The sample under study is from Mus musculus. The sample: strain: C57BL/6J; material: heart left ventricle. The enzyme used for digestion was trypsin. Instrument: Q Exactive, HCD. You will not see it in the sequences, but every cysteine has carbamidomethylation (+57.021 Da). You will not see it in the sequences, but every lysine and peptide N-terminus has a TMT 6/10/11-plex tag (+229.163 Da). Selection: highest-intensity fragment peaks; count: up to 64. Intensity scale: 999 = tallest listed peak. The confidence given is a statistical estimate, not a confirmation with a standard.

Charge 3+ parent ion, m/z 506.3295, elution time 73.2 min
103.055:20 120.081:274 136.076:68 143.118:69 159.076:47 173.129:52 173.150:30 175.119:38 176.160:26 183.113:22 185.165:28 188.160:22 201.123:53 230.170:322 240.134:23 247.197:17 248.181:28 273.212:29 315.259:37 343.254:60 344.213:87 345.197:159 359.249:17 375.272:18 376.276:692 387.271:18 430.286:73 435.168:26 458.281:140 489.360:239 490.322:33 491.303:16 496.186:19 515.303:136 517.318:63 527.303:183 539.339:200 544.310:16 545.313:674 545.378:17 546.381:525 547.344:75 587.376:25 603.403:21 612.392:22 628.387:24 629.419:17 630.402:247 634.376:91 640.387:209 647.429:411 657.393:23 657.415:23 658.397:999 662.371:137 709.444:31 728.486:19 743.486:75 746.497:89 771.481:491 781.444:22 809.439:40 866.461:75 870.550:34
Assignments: y1 (376.276), y2 (489.360), y3 (546.381), y4 (647.429), y5 (746.497), b1 (345.197), b2 (458.281), b3 (545.313), b4 (658.397), b5 (771.481), b6 (870.550), y1-NH3 (359.249), y4-H2O (629.419), y4-NH3 (630.402), y5-H2O (728.486), b3-H2O (527.303), b4-H2O (640.387), a3 (517.318), a5 (743.486), internal-TG (159.076), internal-LS-CO (173.129), internal-LS-H2O (183.113), internal-LS (201.123), tag ion (230.170)
Possible identities:
1) DLSLIVTGLK 99%
Modifications: only the fixed ones
Formula: C64[13C]8H127N13[15N]2O19
Theoretical neutral mass: 1515.9642 Da
Precursor error: +1.6 ppm
Share of listed intensity explained: 74%
Bonds covered: 9 of 9
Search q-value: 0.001
From protein: Titin (Ttn, A2ASS6)
Location: 20644-20653
Taxon: Mus musculus